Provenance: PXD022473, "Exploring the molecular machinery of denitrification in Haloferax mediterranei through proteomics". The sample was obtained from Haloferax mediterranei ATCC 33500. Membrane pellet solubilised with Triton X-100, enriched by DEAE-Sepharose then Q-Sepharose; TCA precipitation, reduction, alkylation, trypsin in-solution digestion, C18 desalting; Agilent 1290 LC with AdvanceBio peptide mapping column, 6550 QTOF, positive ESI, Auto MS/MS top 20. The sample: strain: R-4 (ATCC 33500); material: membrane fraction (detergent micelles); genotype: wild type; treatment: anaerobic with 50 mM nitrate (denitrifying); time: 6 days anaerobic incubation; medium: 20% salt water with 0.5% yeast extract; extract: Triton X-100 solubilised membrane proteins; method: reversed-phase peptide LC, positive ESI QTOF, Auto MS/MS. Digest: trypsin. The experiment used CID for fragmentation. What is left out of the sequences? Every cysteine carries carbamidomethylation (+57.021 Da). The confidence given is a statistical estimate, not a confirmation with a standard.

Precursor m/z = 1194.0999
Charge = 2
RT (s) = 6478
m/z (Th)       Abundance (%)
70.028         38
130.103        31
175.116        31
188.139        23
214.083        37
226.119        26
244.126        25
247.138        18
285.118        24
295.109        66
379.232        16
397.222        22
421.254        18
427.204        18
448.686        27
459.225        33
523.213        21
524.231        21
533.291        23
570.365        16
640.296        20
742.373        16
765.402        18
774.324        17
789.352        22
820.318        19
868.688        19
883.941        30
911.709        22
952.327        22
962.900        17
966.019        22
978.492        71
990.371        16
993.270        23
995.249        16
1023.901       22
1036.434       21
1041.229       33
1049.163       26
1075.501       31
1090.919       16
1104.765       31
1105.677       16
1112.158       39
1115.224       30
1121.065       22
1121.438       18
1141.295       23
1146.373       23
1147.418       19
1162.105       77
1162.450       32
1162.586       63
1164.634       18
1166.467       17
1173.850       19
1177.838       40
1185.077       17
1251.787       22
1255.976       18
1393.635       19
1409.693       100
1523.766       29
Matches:
#1 FM(ox)LVDDKLPELDNVASYVFR - tentative, 60%
Peak annotations:
175.116  y1
295.109  b2
421.254  y3
978.492  b8
1185.077  precursor-H2O 2+
1409.693  y12